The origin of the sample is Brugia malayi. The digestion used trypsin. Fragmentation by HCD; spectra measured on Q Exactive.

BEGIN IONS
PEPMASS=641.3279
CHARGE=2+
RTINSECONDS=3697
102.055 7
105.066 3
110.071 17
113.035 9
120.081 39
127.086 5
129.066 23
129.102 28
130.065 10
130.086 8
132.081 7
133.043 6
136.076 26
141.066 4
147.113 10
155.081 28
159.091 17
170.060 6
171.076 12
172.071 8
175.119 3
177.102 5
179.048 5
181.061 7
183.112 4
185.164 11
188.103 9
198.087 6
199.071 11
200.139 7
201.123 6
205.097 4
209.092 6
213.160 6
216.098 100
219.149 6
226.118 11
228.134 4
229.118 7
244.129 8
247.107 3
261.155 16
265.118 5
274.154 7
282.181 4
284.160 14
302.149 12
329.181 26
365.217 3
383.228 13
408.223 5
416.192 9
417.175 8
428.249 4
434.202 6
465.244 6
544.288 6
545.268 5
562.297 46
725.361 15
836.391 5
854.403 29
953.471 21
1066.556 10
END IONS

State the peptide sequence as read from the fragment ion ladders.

The precursor ion (m/z 641.3279, charge 2+) has a neutral mass of 1280.641 Da.

y series read C-terminus first; origin at water plus a proton (19.018):
y1 147.113: +128.095 = K
y2 261.155: +114.042 = N
y3 408.223: +147.068 = F
y4 465.244: +57.021 = G
y5 562.297: +97.053 = P
y6 725.361: +163.064 = Y
y7 854.403: +129.042 = E
y8 953.471: +99.068 = V
y9 1066.556: +113.085 = L/I
Gap between the last y ion and the whole peptide (MH+): 215.09 = a gap that could be N + T, or Q + S

b series, reading in from the N-terminus, initial value a proton (1.007):
b2 216.098: +215.091 = a gap that could be N + T, or Q + S
b3 329.181: +113.083 = L/I
b4 428.249: +99.068 = V

From these steps alone: [215.091 Da]LVEYPGFNK. Mass does not tell L from I, so L stands for either.

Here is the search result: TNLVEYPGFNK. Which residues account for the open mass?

Gap 215.091 -> TN (215.091)
Whole peptide: calculated 1280.640 Da, measured 1280.641.

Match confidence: 99%
Fragment matches:
b2	216.098
y5	562.297
immonium F	120.081
y7	854.403
PG internal	155.081
y1-H2O	129.102
b3	329.181
immonium Y	136.076
y8	953.471
y2	261.155
y6	725.361
PGF internal	302.149
LV-CO internal	185.164
b2-NH3	199.071
y9	1066.556
y1	147.113
a2	188.103
PGFN internal	416.192
y1-NH3	130.086
y2-NH3	244.129
immonium E	102.055
VE internal	229.118
NL-CO internal	200.139
b2-H2O	198.087
LV internal	213.160
y4	465.244
VE-CO internal	201.123
y5-NH3	545.268
y7-H2O	836.391
y3	408.223
PG-CO internal	127.086
GF-CO internal	177.102
GF internal	205.097
NL internal	228.134
b4	428.249